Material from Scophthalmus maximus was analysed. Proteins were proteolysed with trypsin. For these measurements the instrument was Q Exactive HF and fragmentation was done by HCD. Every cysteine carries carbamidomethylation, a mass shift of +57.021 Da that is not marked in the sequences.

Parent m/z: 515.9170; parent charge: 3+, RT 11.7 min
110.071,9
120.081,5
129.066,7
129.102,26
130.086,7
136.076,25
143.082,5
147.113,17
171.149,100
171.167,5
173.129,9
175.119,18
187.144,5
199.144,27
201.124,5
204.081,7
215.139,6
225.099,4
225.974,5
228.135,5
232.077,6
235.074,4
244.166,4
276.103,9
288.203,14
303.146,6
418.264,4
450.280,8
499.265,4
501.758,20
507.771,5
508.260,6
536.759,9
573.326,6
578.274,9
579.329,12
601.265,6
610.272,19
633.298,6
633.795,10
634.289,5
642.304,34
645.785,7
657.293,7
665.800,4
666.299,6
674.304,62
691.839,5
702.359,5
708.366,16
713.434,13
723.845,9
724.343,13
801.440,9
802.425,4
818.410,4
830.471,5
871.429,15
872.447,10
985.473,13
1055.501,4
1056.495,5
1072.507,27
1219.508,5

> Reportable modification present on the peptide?
Yes: oxidation on M5.

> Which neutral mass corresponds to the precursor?
By the relation M = (m/z − 1.00728) × 3, M is 1544.729 Da.

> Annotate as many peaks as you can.
147.113 → y1
450.280 → y3
579.329 → y4
708.366 → y5
871.429 → y6
985.473 → y7
1072.507 → y8
536.759 → y8++
610.272 → y9++
645.785 → y10++
674.304 → y11++
723.845 → y12++
199.144 → b2
129.102 → y1-H2O
130.086 → y1-NH3
578.274 → y9-CH4SO++
601.265 → y9-H2O++
642.304 → y11-CH4SO++
665.800 → y11-NH3++
691.839 → y12-CH4SO++
657.293 → b7-H2O
171.149 → a2
129.066 → internal GA
228.135 → internal VGA
235.074 → internal M[Oxidation]S
276.103 → internal GAM[Oxidation]
120.081 → immonium F
136.076 → immonium Y
666.299 → y11-NH3++ M+1
724.343 → y12++ M+1

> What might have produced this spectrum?
VVGAM[Oxidation]SNYEEFRK
Conf.: very high, 99%

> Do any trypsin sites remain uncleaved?
Missed after R12; count 1.